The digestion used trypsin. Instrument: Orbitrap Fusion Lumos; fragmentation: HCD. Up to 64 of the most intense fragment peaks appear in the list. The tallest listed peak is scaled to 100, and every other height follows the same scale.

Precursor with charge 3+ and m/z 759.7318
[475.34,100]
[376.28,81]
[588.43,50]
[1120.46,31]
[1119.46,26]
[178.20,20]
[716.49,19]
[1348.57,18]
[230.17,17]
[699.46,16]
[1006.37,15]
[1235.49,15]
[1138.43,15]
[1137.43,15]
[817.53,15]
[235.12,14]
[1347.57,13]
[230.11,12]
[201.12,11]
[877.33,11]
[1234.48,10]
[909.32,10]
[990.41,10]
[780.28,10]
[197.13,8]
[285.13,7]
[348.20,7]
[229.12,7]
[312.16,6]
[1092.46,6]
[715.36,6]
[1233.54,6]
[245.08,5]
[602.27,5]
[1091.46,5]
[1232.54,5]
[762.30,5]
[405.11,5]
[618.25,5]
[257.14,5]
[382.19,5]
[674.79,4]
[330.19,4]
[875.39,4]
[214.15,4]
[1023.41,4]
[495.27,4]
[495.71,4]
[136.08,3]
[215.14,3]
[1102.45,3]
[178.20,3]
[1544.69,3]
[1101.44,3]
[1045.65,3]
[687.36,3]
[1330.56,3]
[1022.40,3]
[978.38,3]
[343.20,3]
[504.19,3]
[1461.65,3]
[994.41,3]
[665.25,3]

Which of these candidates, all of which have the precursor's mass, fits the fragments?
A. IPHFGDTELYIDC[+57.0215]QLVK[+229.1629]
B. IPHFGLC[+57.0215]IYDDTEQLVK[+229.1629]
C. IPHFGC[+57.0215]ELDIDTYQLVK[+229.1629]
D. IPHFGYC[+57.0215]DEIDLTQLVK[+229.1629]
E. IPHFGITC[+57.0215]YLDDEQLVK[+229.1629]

Answer: D

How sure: near certain, 99%
Matched peaks: 475.34 y2; 376.28 y1; 588.43 y3; 1120.46 b9 iso1; 1119.46 b9; 716.49 y4; 1348.57 b11 iso1; 230.17 tag ion; 699.46 y4-NH3; 817.53 y5; 235.12 internal-PH; 1347.57 b11; 230.11 internal-TQ; 201.12 internal-ID-CO; 990.41 b8; 197.13 internal-LT-H2O; 285.13 internal-HF; 348.20 b3; 229.12 internal-ID; 1092.46 a9 iso1; 715.36 b6; 1233.54 b10 iso1; 245.08 internal-DE; 602.27 internal-PHFGY; 1091.46 a9; 1232.54 b10; 762.30 internal-PHFGYC[+57.0215]; 405.11 internal-C[+57.0215]DE; 257.14 internal-HF-CO; 382.19 internal-PHF; 330.19 b3-H2O; 875.39 b7; 495.27 b4; 495.71 b8 2+; 136.08 immonium Y; 215.14 internal-LT; 1102.45 b9-H2O iso1; 1101.44 b9-H2O; 1045.65 y7; 687.36 a6; 343.20 internal-LTQ